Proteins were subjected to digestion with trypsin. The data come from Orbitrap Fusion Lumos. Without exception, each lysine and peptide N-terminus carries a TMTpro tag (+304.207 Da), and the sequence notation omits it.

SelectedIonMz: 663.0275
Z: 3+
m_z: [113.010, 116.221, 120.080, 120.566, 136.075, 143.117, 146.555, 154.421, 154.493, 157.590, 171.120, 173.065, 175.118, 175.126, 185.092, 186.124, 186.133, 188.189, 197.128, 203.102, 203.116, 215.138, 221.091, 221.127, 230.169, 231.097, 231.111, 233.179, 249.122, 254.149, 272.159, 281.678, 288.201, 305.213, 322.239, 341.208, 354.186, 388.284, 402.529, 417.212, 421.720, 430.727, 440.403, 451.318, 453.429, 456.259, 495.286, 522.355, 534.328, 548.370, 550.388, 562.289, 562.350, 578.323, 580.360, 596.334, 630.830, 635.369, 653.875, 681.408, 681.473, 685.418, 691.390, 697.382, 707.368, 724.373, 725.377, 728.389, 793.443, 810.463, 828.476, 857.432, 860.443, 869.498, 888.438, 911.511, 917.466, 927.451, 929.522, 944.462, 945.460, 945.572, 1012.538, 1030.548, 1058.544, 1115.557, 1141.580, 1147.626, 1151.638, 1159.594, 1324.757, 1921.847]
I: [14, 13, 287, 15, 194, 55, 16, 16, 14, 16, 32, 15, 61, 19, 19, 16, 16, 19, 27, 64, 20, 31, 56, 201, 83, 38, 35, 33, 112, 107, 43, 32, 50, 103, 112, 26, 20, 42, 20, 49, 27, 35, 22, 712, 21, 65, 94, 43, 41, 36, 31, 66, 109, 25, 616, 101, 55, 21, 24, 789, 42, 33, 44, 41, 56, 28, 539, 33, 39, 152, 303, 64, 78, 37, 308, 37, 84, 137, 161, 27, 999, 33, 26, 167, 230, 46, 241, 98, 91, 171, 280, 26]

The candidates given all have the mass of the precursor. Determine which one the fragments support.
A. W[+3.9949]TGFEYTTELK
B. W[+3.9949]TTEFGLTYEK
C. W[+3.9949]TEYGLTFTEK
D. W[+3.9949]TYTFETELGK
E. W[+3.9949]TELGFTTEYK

The answer is C. The matched b and y ions number 3 for A, 5 for B, 13 for C, 4 for D and 4 for E.

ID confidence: 90%
Peaks accounted for: 945.460 b5+; 681.408 y3+; 451.318 y1+; 580.360 y2+; 725.377 b3+; 888.438 b4+; 828.476 y4+; 120.080 Imm-F; 1141.580 b7-H2O+; 1058.544 b6+; 221.127 internal TF-CO; 136.075 Imm-Y; 1159.594 b7+; 1030.548 a6+; 929.522 y5+; 810.463 y4-H2O+; 927.451 b5-H2O+; 249.122 internal TF; 562.350 y2-H2O+; 254.149 internal GLT-H2O; 305.213 cleaved tag; 596.334 b2+; 495.286 b1+; 917.466 a5+; 860.443 a4+; 456.259 y5-H2O++; 203.102 internal TE-CO; 707.368 b3-H2O+; 221.091 internal YG; 272.159 internal GLT; 697.382 a3+; 231.097 internal TE; 911.511 y5-H2O+; 231.111 internal TF-H2O; 281.678 y2-H2O++; 215.138 internal LT; 197.128 internal LT-H2O; 341.208 y3++; 578.323 b2-H2O+